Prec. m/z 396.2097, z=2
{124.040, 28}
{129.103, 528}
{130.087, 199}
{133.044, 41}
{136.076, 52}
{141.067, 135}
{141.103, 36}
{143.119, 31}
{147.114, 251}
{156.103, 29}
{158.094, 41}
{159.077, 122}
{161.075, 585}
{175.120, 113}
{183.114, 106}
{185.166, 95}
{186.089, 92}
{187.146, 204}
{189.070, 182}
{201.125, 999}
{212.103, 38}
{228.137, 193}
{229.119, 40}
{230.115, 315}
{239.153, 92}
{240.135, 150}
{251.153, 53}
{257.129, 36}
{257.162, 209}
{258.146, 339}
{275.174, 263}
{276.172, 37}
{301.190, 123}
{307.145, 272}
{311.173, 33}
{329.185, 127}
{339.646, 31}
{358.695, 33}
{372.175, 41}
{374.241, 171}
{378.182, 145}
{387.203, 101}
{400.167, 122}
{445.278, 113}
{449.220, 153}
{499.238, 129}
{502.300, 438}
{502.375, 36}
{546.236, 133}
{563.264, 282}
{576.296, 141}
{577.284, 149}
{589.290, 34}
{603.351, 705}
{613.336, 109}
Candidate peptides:
1. GMTGAVQK	99%
Modified residues: none
Monoisotopic mass: 790.4007 Da
Bond coverage: 6 of 7
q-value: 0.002
Marked peaks: 129.103 y1-H2O | 130.087 y1-NH3 | 147.114 y1 | 161.075 a2 | 189.070 b2 | 212.103 int TGA-H2O | 228.137 int GAV | 230.115 int TGA | 257.162 y2-H2O | 258.146 y2-NH3 | 275.174 y2 | 329.185 int TGAV | 358.695 y7-H2O^2 | 374.241 y3 | 387.203 precursor-H2O^2 | 400.167 b5-H2O | 445.278 y4 | 499.238 b6-H2O | 502.300 y5 | 603.351 y6

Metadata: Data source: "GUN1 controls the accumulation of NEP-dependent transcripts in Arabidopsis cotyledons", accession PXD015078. organism=Arabidopsis thaliana. Sample conditions: strain: Col-0; genotype: wild type; material: seedlings (cotyledons); treatment: lincomycin; time: 6 days after sowing; extract: soluble protein fraction. Peptides were generated by digestion with trypsin. Data acquired on Q Exactive.